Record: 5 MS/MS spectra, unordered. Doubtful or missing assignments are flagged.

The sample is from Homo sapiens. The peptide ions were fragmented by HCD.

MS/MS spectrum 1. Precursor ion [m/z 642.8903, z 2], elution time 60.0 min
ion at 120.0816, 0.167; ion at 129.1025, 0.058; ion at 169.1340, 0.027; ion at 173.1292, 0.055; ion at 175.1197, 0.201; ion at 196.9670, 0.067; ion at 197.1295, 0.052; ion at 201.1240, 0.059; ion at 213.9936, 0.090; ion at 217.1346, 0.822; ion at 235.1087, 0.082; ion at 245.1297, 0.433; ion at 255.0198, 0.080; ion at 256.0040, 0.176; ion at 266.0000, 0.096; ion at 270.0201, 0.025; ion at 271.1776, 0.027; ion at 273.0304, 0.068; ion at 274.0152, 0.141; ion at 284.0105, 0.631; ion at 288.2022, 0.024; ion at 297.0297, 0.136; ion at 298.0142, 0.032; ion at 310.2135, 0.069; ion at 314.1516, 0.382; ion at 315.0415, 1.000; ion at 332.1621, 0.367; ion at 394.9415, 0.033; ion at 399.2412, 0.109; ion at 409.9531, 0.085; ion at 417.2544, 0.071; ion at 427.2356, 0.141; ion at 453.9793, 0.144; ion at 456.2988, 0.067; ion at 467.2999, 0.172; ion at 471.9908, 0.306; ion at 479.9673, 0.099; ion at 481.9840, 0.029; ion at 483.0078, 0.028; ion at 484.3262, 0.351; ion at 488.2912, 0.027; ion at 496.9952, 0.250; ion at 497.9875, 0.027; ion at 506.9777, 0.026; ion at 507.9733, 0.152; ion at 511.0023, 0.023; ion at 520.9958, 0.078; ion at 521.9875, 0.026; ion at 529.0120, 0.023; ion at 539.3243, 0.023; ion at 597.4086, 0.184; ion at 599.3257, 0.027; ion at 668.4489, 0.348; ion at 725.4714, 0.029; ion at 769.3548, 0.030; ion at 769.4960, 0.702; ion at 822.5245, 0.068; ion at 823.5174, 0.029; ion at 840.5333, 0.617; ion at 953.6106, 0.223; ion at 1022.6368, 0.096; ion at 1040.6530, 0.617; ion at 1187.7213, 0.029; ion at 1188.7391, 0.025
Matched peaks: y1 at 175.1197; y2 at 288.2022; y4 at 484.3262; y5 at 597.4086; y6 at 668.4489; y7 at 769.4960; y8 at 840.5333; y9 at 953.6106; y10 at 1040.6530; y11 at 1187.7213; b2 at 245.1297; b3 at 332.1621; y2-NH3 at 271.1776; y4-NH3 at 467.2999; y8-H2O at 822.5245; y10-H2O at 1022.6368; b3-H2O at 314.1516; b4-H2O at 427.2356; b6-H2O at 599.3257; a2 at 217.1346; int(PV-CO) at 169.1340; int(SL-CO) at 173.1292; int(PV) at 197.1295; int(SL) at 201.1240; int(FS) at 235.1087; int(LPV) at 310.2135; immonium F at 120.0816
Potential peptides:
#1 PFSLATALPVLR 0.99
Precursor error: +4.6 ppm | Backbone bonds with an ion: 10 of 11 | Protein: UBX domain-containing protein 2A (UBXN2A, P68543)

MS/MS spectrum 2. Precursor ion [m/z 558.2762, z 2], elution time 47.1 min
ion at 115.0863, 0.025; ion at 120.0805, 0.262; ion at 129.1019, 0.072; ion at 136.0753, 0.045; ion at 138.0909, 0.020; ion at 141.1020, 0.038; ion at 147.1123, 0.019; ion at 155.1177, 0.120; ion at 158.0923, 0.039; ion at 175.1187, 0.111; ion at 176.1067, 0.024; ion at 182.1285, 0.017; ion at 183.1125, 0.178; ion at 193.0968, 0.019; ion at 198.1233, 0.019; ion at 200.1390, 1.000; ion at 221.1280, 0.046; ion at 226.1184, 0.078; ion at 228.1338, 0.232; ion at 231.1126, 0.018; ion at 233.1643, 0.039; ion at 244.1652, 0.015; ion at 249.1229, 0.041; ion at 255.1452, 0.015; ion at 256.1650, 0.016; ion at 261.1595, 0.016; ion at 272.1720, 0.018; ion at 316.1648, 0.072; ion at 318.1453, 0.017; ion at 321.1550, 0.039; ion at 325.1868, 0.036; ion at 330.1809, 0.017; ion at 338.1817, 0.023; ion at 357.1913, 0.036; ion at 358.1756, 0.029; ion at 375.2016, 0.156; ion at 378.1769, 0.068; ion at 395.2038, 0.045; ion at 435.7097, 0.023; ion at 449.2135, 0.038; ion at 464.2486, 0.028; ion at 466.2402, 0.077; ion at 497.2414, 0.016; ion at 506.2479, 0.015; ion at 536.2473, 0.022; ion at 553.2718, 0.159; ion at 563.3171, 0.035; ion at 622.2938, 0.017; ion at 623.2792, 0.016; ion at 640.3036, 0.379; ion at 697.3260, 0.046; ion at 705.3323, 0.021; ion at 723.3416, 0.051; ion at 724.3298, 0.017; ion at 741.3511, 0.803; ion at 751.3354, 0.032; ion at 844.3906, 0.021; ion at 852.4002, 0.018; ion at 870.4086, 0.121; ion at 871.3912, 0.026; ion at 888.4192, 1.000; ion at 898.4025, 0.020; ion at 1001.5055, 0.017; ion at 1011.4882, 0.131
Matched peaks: y1 at 175.1187; y2 at 338.1817; y3 at 395.2038; y4 at 466.2402; y5 at 553.2718; y6 at 640.3036; y7 at 741.3511; y8 at 888.4192; y9 at 1001.5055; b2 at 228.1338; b3 at 375.2016; y1-NH3 at 158.0923; y2-NH3 at 321.1550; y3-NH3 at 378.1769; y4-NH3 at 449.2135; y5-NH3 at 536.2473; y6-H2O at 622.2938; y6-NH3 at 623.2792; y7-H2O at 723.3416; y7-NH3 at 724.3298; y8-H2O at 870.4086; y8-NH3 at 871.3912; y8-H2O^2+ at 435.7097; b3-H2O at 357.1913; b3-NH3 at 358.1756; a2 at 200.1390; int(FT-CO) at 221.1280; int(FT-H2O) at 231.1126; int(LF-CO) at 233.1643; int(FT) at 249.1229; int(LF) at 261.1595; immonium F at 120.0805; immonium Y at 136.0753
Potential peptides:
#1 NLFTSSAGYR 0.99
Precursor error: -2.6 ppm | Backbone bonds with an ion: 9 of 9 | Protein: Collagen alpha-3(VI) chain (COL6A3, P12111)

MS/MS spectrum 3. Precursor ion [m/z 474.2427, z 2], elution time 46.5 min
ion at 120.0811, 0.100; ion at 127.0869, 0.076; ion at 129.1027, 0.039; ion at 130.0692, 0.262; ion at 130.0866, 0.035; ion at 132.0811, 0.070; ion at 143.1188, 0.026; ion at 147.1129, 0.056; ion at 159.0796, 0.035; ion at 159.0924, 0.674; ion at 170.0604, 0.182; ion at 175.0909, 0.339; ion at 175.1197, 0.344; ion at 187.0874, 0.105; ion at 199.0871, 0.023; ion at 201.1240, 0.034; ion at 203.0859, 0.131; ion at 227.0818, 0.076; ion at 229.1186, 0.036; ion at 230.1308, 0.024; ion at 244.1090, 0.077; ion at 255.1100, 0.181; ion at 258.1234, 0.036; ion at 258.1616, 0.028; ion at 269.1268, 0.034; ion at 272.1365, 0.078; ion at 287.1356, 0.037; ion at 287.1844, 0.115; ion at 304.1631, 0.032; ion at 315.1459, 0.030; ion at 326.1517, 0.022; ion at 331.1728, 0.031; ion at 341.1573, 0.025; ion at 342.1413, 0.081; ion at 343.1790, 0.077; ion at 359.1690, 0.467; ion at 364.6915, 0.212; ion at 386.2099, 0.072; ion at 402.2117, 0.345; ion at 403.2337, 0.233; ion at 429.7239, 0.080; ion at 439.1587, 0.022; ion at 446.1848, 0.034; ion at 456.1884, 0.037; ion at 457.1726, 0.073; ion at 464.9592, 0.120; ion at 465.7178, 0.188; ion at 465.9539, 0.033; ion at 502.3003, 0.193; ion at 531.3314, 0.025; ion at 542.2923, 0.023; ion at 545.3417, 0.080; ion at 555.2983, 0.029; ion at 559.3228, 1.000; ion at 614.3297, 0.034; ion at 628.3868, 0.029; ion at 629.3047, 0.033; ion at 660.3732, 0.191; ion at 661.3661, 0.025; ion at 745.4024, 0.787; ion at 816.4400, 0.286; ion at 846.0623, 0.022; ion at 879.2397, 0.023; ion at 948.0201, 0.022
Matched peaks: y1 at 175.1197; y2 at 304.1631; y3 at 403.2337; y4 at 502.3003; y5 at 559.3228; y6 at 745.4024; y7 at 816.4400; b2 at 203.0859; b4 at 446.1848; y2-NH3 at 287.1356; y5-NH3 at 542.2923; y6-NH3^2+ at 364.6915; a2 at 175.0909; int(VE-CO) at 201.1240; int(VE) at 229.1186; int(AW-CO) at 230.1308; int(WG) at 244.1090; int(AW) at 258.1234; int(AWG) at 315.1459; int(WGV) at 343.1790; immonium W at 159.0924
Potential peptides:
#1 MAWGVVER 0.99
Precursor error: +1.4 ppm | Backbone bonds with an ion: 7 of 7 | Protein: Serine beta-lactamase-like protein LACTB, mitochondrial (LACTB, P83111)

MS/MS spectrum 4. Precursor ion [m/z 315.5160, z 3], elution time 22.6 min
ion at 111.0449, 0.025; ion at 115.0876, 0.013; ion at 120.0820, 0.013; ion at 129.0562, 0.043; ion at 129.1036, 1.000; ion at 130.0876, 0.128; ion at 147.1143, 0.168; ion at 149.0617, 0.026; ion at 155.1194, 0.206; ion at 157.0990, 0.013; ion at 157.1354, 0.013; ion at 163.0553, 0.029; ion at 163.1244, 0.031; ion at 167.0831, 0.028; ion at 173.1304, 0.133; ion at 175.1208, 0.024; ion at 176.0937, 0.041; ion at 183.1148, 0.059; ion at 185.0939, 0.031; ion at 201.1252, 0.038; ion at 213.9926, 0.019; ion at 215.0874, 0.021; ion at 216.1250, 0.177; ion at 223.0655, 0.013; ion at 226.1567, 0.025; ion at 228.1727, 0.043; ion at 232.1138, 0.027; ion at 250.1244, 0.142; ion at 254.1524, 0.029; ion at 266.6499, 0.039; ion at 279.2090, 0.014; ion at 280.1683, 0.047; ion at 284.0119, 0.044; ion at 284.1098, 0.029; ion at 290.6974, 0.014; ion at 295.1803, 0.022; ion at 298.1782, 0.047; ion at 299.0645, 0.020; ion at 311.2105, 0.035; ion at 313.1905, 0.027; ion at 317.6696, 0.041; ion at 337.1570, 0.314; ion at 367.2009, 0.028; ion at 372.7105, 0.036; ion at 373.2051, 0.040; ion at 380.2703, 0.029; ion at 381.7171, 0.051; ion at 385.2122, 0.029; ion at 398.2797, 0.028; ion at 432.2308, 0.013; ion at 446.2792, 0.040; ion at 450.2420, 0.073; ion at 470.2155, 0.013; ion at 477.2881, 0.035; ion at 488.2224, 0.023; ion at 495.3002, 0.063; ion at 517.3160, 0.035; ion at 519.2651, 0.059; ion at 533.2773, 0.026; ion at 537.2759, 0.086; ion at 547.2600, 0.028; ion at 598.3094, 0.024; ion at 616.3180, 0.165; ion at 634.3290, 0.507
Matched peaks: y1 at 147.1143; y1-H2O at 129.1036; y1-NH3 at 130.0876
Potential peptides:
#1 [Gln->pyro-Glu]-QAKPPRHK 0.30

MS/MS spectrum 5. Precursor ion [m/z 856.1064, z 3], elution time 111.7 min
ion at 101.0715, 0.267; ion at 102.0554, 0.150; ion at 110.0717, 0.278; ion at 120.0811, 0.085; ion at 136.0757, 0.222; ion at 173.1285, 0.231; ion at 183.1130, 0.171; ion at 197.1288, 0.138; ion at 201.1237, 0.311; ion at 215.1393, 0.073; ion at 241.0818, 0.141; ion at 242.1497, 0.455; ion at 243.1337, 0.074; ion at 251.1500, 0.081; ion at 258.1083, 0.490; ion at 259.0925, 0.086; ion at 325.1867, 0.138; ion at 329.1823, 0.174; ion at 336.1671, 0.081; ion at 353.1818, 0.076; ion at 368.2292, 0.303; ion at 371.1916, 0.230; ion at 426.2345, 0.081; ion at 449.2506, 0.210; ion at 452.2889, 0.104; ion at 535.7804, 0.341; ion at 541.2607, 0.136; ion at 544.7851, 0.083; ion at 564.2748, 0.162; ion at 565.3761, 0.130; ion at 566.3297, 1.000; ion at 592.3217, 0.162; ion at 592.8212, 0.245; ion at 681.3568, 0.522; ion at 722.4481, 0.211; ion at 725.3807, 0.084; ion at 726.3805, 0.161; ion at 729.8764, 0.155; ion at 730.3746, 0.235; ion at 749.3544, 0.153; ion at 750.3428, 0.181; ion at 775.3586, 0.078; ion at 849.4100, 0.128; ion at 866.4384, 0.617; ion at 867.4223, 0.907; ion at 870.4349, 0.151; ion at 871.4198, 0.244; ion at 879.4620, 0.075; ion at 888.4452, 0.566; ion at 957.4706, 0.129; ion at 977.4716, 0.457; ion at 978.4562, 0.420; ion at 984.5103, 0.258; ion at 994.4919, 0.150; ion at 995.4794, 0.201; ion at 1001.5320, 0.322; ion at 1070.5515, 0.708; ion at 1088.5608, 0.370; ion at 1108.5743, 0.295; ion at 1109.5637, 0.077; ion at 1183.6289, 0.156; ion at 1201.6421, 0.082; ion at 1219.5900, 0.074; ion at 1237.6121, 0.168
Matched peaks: y3 at 368.2292; y5 at 566.3297; y6 at 681.3568; y8 at 867.4223; y9 at 995.4794; y10 at 1108.5743; y11 at 1237.6121; b7 at 725.3807; b8 at 888.4452; b9 at 1001.5320; b10 at 1088.5608; b11 at 1201.6421; y8-H2O at 849.4100; y9-H2O at 977.4716; y9-NH3 at 978.4562; y11-H2O at 1219.5900; b8-H2O at 870.4349; b8-NH3 at 871.4198; b9-NH3 at 984.5103; b10-H2O at 1070.5515; b11-H2O at 1183.6289; int(LS-CO) at 173.1285; int(LS-H2O) at 183.1130; int(LS) at 201.1237; int(EL-CO) at 215.1393; int(LQ) at 242.1497; int(EL) at 243.1337; int(HL) at 251.1500; int(QE) at 258.1083; int(PLN) at 325.1867; int(LNT) at 329.1823; int(PTH) at 336.1671; int(LQE-H2O) at 353.1818; int(LQE) at 371.1916; int(PLNT) at 426.2345; int(PTHL) at 449.2506; int(PLNTD) at 541.2607; immonium Q at 101.0715; immonium E at 102.0554; immonium H at 110.0717; immonium Y at 136.0757
Potential peptides:
#1 LPLNTDAYLSLQELQGQ[Deamidated]DPTHLV 0.75
#2 LPLNTDAYLSLQELQ[Deamidated]GQDPTHLV 0.25
The fragments leave the site open.
Protein: Interleukin-2 receptor subunit beta (IL2RB, P14784)